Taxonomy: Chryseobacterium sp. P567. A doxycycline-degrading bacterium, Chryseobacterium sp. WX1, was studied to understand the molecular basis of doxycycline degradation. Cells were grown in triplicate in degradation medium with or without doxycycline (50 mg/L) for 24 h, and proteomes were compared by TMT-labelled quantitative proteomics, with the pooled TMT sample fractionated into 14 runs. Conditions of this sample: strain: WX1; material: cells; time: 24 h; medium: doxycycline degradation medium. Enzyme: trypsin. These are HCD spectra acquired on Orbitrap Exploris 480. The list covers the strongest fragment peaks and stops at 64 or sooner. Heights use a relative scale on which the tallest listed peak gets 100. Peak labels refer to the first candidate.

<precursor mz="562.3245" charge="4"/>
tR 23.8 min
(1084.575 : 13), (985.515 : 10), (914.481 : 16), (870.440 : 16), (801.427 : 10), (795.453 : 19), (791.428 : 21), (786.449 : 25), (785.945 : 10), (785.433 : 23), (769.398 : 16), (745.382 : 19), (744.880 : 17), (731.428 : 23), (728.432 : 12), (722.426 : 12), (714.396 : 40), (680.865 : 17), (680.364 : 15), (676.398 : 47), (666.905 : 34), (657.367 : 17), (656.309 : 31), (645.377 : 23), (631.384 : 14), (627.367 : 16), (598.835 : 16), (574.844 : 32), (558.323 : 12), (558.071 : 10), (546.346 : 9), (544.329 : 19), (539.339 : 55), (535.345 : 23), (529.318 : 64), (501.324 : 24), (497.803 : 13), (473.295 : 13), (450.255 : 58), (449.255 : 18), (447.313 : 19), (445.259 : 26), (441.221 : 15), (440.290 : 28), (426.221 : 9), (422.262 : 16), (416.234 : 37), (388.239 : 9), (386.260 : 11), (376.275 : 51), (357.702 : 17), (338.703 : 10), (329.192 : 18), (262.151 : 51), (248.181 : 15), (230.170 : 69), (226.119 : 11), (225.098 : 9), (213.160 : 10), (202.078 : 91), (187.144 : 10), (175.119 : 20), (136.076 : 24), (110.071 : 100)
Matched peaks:
y(1) +K(+229.16): 376.275
y(2) +Y: 539.339
y(3) +H: 676.398
y(3)^2: 338.703
y(4) +N(+0.98): 791.428
y(5)^2 +K(+229.16): 574.844
y(6)^2 +I: 631.384
y(7)^2 +A: 666.905
y(8)^2 +E: 731.428
y(10)^2 +GA: 795.453
b(2) +(+229.16)-EG: 416.234
b(3) +I: 529.318
b(5) +QG: 714.396
b(6) +A: 785.433
b(7) +E: 914.481
b(8) +A: 985.515
b(10)^2 +IK(+229.16): 728.432
b(11)^2 +N(+0.98): 785.945
y(8)-H2O^2: 722.426
y(10)-H2O^2: 786.449
a(2): 388.239
a(3): 501.324
precursor-NH3^4: 558.071
internal K(+229.16)N(+0.98): 473.295
immonium H: 110.071
immonium Y: 136.076
tag ion: 230.170
precursor-NH3^4 M+1: 558.323
Candidate: (+229.16)-EGIQGAEAIK(+229.16)N(+0.98)HYK(+229.16) [very high, 99%]
Modifications: a TMT 6/10/11-plex tag on the N-terminus, a TMT 6/10/11-plex tag on K10, deamidation on N11 and a TMT 6/10/11-plex tag on K14; Molecular formula: C92[13C]12H167N22[15N]3O29; Monoisotopic mass: 2245.2675 Da; Order taken from the database: E1-G2